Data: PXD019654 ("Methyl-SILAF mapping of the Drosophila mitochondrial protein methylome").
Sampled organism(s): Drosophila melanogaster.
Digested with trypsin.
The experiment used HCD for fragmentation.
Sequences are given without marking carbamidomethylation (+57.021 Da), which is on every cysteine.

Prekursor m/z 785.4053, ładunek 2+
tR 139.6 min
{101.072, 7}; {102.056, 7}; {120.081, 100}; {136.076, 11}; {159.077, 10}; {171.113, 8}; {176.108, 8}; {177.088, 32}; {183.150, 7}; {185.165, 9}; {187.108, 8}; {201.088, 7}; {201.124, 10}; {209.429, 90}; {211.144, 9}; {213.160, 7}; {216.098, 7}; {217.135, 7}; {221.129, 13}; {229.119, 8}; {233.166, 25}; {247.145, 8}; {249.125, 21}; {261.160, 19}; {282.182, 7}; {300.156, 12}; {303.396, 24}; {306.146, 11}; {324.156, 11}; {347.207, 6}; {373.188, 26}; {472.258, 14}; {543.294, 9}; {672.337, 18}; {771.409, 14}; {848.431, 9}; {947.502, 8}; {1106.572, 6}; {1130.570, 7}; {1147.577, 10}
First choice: FLSQPFQVAEVFTG
Certainty: strong
Modified residues: none; Formula: C75H108N16O21; Precursor error: +5.4 ppm; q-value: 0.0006
Annotated peaks:
{101.072, 7} immonium Q; {102.056, 7} immonium E; {120.081, 100} immonium F; {136.076, 11} none; {159.077, 10} y2-H2O; {171.113, 8} none; {176.108, 8} none; {177.088, 32} y2; {183.150, 7} none; {185.165, 9} none; {187.108, 8} none; {201.088, 7} none; {201.124, 10} none; {209.429, 90} none; {211.144, 9} none; {213.160, 7} none; {216.098, 7} none; {217.135, 7} none; {221.129, 13} none; {229.119, 8} none; {233.166, 25} a2; {247.145, 8} none; {249.125, 21} none; {261.160, 19} b2; {282.182, 7} none; {300.156, 12} int VAE; {303.396, 24} none; {306.146, 11} y3-H2O; {324.156, 11} y3; {347.207, 6} none; {373.188, 26} int QPF; {472.258, 14} int PFQV; {543.294, 9} int PFQVA; {672.337, 18} int PFQVAE; {771.409, 14} none; {848.431, 9} b7; {947.502, 8} b8; {1106.572, 6} none; {1130.570, 7} none; {1147.577, 10} b10